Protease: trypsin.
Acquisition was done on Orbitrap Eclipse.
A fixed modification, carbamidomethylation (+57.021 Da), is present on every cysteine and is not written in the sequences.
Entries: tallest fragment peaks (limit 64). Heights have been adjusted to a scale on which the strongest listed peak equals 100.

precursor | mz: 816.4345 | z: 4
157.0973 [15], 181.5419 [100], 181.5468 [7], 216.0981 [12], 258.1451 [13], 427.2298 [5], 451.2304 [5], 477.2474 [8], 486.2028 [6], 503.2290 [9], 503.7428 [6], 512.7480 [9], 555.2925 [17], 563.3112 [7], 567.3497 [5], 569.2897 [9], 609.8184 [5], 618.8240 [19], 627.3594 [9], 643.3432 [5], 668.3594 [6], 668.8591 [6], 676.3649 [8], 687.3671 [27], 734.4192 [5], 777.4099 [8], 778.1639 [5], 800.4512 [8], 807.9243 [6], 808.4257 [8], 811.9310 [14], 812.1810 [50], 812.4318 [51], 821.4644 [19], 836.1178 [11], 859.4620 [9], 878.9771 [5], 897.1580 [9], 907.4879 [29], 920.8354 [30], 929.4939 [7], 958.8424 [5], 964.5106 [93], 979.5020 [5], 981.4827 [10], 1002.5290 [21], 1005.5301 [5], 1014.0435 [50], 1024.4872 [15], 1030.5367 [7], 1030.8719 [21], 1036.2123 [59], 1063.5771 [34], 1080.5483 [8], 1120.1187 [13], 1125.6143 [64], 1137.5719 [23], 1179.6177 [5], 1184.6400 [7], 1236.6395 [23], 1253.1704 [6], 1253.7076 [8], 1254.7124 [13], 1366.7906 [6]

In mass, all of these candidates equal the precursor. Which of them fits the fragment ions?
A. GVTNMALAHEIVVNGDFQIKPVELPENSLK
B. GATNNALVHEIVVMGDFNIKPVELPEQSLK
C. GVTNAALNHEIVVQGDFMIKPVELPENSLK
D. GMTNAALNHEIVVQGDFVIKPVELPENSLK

Best fit: A

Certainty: 0.99
Assignments:
  964.5106 y17++
  1125.6143 y10
  1036.2123 y28+++
  812.4318 precursor-NH3++++ M+1
  812.1810 precursor-NH3++++
  1014.0435 y18++
  1063.5771 y19++
  920.8354 y25+++
  907.4879 y16++
  687.3671 y6
  1137.5719 b11
  1236.6395 b12
  1002.5290 y27+++
  618.8240 b12++
  821.4644 y14++
  1024.4872 b10
  157.0973 b2
  811.9310 precursor-H2O++++
  1120.1187 y20++
  258.1451 b3
  216.0981 int. TN
  569.2897 b11++
  512.7480 b10++
  503.2290 b5
  859.4620 b24+++
  897.1580 y24+++
  627.3594 y11++
  676.3649 y18+++
  800.4512 y7
  777.4099 y28++++
  1253.7076 y11
  1184.6400 y21++
  929.4939 y8
  563.3112 y10++
  668.8591 b13++ M+1
  1253.1704 y22++
  1366.7906 y12
  486.2028 b5-NH3
  668.3594 b13++
  503.7428 b10-H2O++
  878.9771 y15++
  451.2304 int. LAHE
  643.3432 y17+++
  1005.5301 y18-NH3++
  609.8184 b12-H2O++